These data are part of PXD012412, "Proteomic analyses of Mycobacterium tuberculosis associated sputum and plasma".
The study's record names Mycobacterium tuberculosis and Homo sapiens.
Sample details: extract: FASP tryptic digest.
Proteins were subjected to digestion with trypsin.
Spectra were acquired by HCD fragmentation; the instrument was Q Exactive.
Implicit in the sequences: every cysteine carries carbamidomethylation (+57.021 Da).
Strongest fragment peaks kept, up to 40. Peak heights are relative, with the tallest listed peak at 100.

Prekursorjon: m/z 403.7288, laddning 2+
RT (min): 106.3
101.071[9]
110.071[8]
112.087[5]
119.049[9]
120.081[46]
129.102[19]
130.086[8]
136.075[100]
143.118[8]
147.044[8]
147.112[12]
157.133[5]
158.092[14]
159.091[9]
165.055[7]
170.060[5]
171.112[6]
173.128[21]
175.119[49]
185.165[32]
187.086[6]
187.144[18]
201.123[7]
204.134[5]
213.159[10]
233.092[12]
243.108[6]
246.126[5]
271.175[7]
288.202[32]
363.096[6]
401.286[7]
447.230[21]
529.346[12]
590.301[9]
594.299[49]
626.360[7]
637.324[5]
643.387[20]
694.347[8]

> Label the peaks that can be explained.
y1 +R 175.119; y4 +SAN 447.230; y5 +F 594.299; b2 +VL 213.159; y1-NH3 158.092; a2 185.165; immonium R-NH3 112.087; immonium F 120.081

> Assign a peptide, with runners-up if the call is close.
VLFSANR
Chance of being right: 0.85
Other candidates: something unlisted (confidence 0.15)

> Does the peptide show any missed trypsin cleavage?
Zero.

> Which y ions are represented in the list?
y1, y4 and y5.